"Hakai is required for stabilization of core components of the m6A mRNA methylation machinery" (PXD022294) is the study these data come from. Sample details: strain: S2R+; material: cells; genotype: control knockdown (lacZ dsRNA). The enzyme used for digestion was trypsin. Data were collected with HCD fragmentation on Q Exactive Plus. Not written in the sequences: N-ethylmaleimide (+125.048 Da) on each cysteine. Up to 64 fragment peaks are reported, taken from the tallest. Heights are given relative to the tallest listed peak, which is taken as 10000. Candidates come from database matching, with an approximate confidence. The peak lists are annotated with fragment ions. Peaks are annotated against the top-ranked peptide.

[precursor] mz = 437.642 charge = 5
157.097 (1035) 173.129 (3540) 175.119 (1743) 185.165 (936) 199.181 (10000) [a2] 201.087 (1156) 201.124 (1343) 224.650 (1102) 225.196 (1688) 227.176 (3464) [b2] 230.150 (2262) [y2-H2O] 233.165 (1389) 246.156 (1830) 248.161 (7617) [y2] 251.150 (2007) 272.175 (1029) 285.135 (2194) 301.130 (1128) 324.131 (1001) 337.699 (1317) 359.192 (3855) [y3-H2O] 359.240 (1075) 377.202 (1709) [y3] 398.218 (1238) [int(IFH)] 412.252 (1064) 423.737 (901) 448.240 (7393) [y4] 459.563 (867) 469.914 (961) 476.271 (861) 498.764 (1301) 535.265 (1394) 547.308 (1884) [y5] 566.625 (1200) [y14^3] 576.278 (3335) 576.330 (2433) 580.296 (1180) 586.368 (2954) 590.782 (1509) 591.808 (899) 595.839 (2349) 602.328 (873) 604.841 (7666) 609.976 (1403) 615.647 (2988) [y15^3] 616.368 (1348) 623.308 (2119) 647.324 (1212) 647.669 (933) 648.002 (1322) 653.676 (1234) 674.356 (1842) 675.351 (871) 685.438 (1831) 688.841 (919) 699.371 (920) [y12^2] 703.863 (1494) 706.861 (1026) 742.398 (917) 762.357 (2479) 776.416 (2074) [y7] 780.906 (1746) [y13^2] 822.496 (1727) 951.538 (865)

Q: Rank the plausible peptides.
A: IIIFHYHENKLTQVAETK
Reliability: 0.99
Likely interfering peptide: VGSLEHVNLLAR [z=3] - b2 157.097, y1 175.119, y2 246.156, y3 359.240, y5 586.368, y6 685.438, y7 822.496, y8 951.538